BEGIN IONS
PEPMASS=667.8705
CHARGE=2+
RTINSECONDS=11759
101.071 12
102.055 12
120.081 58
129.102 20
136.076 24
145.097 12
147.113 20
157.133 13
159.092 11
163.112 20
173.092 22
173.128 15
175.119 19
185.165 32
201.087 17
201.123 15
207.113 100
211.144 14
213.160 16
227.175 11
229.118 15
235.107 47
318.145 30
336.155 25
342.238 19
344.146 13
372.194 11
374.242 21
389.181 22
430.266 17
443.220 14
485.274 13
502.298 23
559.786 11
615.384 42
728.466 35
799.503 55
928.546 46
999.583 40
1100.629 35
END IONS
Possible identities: {"SFTAEALLQNLK": "99%"}
Modifications: none; Molecular formula: C60H99N15O19; Error: +1.7 ppm; Share of listed intensity explained: 72%; Observed mass: 1333.726 Da; Specificity: one end was not made by the enzyme; Order not fixed by the main ion series: S1-F2, N10-L11
Fragment annotation:
Q immonium 101.071
E immonium 102.055
F immonium 120.081
y1-H2O 129.102
internal-TA-CO 145.097
y1 147.113
internal-TA 173.092
internal-AE 201.087
a2 207.113
internal-LL 227.175
b2 235.107
b3-H2O 318.145
b3 336.155
y3 374.242
b4-H2O 389.181
y4-NH3 485.274
y4 502.298
y5 615.384
y6 728.466
y7 799.503
y8 928.546
y9 999.583
y10 1100.629

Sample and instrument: Recorded for this sample: organism: Synechococcus; treatment: cyanophage infection. The proteins were cleaved with trypsin. Spectra from Q Exactive, fragmentation method HCD.